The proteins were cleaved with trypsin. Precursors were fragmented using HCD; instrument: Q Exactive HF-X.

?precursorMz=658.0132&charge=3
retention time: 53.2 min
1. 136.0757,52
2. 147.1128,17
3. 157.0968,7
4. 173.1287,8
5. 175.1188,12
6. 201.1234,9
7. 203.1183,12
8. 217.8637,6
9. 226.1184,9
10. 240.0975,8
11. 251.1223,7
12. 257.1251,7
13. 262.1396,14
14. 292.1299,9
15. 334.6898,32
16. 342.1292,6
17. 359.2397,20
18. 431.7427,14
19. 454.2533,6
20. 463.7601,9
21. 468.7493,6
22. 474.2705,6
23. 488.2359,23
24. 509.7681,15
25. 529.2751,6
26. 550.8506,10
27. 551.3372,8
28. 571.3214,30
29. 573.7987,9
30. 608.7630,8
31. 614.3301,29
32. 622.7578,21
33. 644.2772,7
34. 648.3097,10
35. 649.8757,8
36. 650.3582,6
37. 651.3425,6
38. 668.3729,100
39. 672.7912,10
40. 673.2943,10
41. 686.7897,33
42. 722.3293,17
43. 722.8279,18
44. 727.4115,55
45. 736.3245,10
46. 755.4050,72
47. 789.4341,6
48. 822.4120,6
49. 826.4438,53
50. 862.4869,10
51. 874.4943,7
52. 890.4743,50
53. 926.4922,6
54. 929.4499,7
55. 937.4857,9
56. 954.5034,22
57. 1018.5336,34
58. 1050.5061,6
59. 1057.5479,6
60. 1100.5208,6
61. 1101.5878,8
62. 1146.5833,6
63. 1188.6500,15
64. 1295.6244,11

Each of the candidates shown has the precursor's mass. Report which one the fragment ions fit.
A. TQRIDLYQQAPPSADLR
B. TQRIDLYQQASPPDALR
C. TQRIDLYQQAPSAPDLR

B = TQRIDLYQQASPPDALR.

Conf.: 99%
Fragment matches: 136.08 = imm Y, 175.12 = y(1), 257.13 = int. QQ, 292.13 = int. YQ, 334.69 = y(6) 2+, 359.24 = y(3), 468.75 = y(9)-H2O 2+, 474.27 = y(4), 509.77 = b(8) 2+, 571.32 = y(5), 573.80 = b(9) 2+, 614.33 = b(5), 650.36 = y(6)-H2O, 651.34 = y(6)-NH3, 668.37 = y(6), 727.41 = b(6), 755.41 = y(7), 826.44 = y(8), 890.47 = b(7), 954.50 = y(9), 1018.53 = b(8), 1146.58 = b(9)